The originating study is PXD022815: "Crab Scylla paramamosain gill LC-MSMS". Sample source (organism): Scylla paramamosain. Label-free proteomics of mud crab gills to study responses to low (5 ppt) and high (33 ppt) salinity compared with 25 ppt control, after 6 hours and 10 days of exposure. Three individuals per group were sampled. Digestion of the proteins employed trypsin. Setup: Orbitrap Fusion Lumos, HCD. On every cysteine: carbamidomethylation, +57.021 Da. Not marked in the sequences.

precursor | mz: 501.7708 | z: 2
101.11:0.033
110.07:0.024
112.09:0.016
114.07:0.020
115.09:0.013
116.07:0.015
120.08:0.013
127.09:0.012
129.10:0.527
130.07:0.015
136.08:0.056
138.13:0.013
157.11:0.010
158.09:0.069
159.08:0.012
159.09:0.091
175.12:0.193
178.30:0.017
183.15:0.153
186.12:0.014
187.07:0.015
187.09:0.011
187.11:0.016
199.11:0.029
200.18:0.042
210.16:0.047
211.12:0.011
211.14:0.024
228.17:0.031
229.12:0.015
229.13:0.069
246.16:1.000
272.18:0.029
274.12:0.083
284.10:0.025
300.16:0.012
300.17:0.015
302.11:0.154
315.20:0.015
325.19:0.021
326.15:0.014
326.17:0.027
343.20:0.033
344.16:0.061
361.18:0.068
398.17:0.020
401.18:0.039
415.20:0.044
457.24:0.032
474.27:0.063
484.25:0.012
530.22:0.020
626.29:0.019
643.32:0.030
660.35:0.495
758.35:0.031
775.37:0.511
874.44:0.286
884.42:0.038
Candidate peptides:
1. KVDWLDAR | 99%
Theoretical neutral mass: 1001.5294 Da | Precursor error: -2.4 ppm | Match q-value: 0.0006 | Observed mass: 1001.527 Da | Stretches of unproven order: none
Peak labels:
a1	101.11
imm R-NH3	112.09
y1-H2O	157.11
y1-NH3	158.09
internal DA-CO	159.08
imm W	159.09
y1	175.12
internal DA	187.07
a2	200.18
b2-H2O	210.16
b2-NH3	211.14
b2	228.17
internal LD	229.12
y2-NH3	229.13
y2	246.16
internal WL-CO	272.18
internal DW-CO	274.12
internal LDA	300.16
internal WL	300.17
internal DW	302.11
a3	315.20
b3-H2O	325.19
b3-NH3	326.17
b3	343.20
y3-NH3	344.16
y3	361.18
internal VDW	401.18
internal DWL	415.20
y4-NH3	457.24
y4	474.27
internal DWLD	530.22
y5-NH3	643.32
y5	660.35
y6-NH3	758.35
y6	775.37
y7	874.44